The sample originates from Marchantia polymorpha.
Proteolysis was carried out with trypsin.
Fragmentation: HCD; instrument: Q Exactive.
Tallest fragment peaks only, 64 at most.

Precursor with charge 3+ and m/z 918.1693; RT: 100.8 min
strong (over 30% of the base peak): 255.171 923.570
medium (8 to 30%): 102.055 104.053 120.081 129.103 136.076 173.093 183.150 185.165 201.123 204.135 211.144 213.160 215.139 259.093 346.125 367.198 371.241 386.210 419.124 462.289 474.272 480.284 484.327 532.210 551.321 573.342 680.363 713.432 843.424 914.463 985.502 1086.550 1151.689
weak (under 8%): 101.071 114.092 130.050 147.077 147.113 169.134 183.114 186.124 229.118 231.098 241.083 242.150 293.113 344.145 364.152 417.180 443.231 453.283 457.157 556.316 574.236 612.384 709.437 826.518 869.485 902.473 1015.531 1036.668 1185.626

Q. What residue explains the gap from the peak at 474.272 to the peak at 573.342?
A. The separation is 99.070, consistent with valine (V) at residue mass 99.068.

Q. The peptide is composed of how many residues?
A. 24 residues long.

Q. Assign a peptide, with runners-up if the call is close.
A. VLFNVNSQLQTEDIDIPLTQIRPV (prob. 0.99)

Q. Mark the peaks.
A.
y8: 923.57
y8++: 462.29
y2: 215.14
y6: 713.43
internal TED: 346.13
E immonium: 102.06
y3: 371.24
F immonium: 120.08
b2: 213.16
a2: 185.17
y10: 1151.69
y4: 484.33
b4: 474.27
b5: 573.34
y5: 612.38
internal PLTQIR: 709.44
y8-H2O++: 453.28
y7: 826.52
Q immonium: 101.07
b8: 902.47
y3++: 186.12
internal DID: 344.15
b5-NH3: 556.32

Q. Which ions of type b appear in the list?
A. b2, b4, b5 and b8.

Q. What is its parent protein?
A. F-ATPase gamma subunit (Mp_5g19870, A0AAF6BK76), residues 112 to 135.